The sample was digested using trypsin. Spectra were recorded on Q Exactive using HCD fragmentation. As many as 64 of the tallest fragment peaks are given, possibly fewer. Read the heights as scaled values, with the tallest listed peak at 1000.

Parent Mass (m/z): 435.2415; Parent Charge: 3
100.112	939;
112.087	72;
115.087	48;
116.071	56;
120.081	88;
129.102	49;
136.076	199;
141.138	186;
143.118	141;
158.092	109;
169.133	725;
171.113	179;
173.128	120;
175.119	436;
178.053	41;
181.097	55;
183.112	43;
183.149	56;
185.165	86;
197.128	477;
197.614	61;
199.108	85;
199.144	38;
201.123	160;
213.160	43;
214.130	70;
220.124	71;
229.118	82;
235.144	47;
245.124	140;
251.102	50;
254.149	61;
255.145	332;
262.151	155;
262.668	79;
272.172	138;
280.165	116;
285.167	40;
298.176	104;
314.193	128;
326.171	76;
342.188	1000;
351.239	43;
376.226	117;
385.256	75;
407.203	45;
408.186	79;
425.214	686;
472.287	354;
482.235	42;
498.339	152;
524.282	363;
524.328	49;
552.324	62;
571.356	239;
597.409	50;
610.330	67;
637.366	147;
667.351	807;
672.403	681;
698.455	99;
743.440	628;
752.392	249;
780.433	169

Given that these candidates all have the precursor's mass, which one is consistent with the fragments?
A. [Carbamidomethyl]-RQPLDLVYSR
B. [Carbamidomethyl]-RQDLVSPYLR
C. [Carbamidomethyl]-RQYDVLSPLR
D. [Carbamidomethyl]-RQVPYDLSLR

Best fit: A
Number of matched b and y ions: 12 for A, 3 for B, 5 for C and 3 for D.

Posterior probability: 85%
What each peak is: 175.119 is y_1+; 262.151 is y_2+; 425.214 is y_3+; 524.282 is y_4+; 637.366 is y_5+; 752.392 is y_6+; 214.130 is b_1+; 342.188 is b_2+; 220.124 is b_3++; 552.324 is b_4+; 667.351 is b_5+; 780.433 is b_6+; 158.092 is y_1-NH3+; 245.124 is y_2-NH3+; 407.203 is y_3-H2O+; 408.186 is y_3-NH3+; 314.193 is a_2+; 524.328 is a_4+; 326.171 is int. PLD; 376.226 is int. LVY; 112.087 is imm(R-NH3); 136.076 is imm(Y)